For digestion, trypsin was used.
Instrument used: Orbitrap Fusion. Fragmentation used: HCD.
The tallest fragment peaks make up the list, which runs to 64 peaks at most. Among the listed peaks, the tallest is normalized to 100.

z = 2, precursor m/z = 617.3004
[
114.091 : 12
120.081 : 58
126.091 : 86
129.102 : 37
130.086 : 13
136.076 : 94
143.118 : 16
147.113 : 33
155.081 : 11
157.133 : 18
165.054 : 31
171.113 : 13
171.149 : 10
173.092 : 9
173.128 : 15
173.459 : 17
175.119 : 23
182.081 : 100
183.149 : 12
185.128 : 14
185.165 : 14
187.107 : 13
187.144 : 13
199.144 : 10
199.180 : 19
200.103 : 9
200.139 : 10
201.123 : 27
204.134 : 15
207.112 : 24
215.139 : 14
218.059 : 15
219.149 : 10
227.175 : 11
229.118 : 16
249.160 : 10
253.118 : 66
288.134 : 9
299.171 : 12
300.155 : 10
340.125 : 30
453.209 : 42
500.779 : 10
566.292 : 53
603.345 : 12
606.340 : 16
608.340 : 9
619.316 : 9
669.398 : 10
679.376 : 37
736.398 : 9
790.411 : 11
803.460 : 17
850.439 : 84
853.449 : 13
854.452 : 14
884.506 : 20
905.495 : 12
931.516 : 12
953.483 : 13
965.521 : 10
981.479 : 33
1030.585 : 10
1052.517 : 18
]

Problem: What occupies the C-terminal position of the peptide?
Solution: Tyrosine, Y.

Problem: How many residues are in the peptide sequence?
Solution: Residues: 12.

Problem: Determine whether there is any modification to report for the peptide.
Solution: No.

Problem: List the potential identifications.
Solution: SDHILIGGGMAY
Confidence: high, 99%
Other contenders: none found

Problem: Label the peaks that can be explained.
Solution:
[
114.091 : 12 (none)
120.081 : 58 (none)
126.091 : 86 (none)
129.102 : 37 (none)
130.086 : 13 (none)
136.076 : 94 (Y immonium)
143.118 : 16 (none)
147.113 : 33 (none)
155.081 : 11 (none)
157.133 : 18 (none)
165.054 : 31 (none)
171.113 : 13 (none)
171.149 : 10 (none)
173.092 : 9 (none)
173.128 : 15 (none)
173.459 : 17 (none)
175.119 : 23 (none)
182.081 : 100 (y1)
183.149 : 12 (none)
185.128 : 14 (none)
185.165 : 14 (none)
187.107 : 13 (none)
187.144 : 13 (none)
199.144 : 10 (none)
199.180 : 19 (none)
200.103 : 9 (none)
200.139 : 10 (none)
201.123 : 27 (none)
204.134 : 15 (none)
207.112 : 24 (none)
215.139 : 14 (none)
218.059 : 15 (none)
219.149 : 10 (none)
227.175 : 11 (none)
229.118 : 16 (none)
249.160 : 10 (none)
253.118 : 66 (y2)
288.134 : 9 (none)
299.171 : 12 (none)
300.155 : 10 (none)
340.125 : 30 (b3)
453.209 : 42 (b4)
500.779 : 10 (none)
566.292 : 53 (b5)
603.345 : 12 (none)
606.340 : 16 (none)
608.340 : 9 (none)
619.316 : 9 (none)
669.398 : 10 (none)
679.376 : 37 (b6)
736.398 : 9 (b7)
790.411 : 11 (none)
803.460 : 17 (none)
850.439 : 84 (b9)
853.449 : 13 (none)
854.452 : 14 (none)
884.506 : 20 (none)
905.495 : 12 (none)
931.516 : 12 (none)
953.483 : 13 (a10)
965.521 : 10 (none)
981.479 : 33 (b10)
1030.585 : 10 (none)
1052.517 : 18 (b11)
]

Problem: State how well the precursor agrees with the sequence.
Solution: The error is +0.2 ppm, given a calculated m/z of 617.3003.

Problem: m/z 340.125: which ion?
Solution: Ion b3 is the peak at m/z 340.125: the first 3 residues (SDH), charge 1+.

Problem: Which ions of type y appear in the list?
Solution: y1 and y2.